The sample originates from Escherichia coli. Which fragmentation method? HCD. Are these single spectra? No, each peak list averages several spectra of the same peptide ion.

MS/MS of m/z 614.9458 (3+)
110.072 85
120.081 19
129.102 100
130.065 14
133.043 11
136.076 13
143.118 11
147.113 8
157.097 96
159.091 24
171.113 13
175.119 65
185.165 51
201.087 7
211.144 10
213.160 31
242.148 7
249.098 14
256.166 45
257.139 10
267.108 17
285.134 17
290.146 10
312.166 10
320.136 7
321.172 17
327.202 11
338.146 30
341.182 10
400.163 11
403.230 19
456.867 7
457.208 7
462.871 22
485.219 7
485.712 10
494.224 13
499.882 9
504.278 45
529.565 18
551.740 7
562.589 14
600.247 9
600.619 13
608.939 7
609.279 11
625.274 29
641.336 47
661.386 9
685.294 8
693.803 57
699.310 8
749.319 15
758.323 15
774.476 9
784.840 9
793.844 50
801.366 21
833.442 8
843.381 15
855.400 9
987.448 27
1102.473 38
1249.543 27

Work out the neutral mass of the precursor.
1841.816 Da, the result of (m/z minus 1.00728) times 3.

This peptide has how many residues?
It contains 14 residues.

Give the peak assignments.
110.072	immonium H
120.081	immonium F
133.043	immonium C(cam)
143.118	internal-VA-CO
159.091	immonium W
171.113	internal-VA
175.119	y1
185.165	a2
213.160	b2
257.139	internal-HF-CO
285.134	internal-HF
290.146	y2
312.166	y5-H2O 2+
321.172	y5 2+
400.163	internal-HFD
403.230	y3
485.219	y7-H2O 2+
485.712	y7-NH3 2+
494.224	y7 2+
504.278	y4
551.740	y8 2+
608.939	parent-H2O 3+
609.279	parent-H2O 3+ isotope
625.274	y9 2+
641.336	y5
685.294	y10-NH3 2+
693.803	y10 2+
801.366	y6
987.448	y7
1102.473	y8
1249.543	y9

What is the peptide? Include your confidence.
LVAE(+43.99)HFDWC(+57.02)HTIDR (99%)

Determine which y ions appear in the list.
y1, y2, y3, y4, y5, y6, y7, y8, y9 and y10.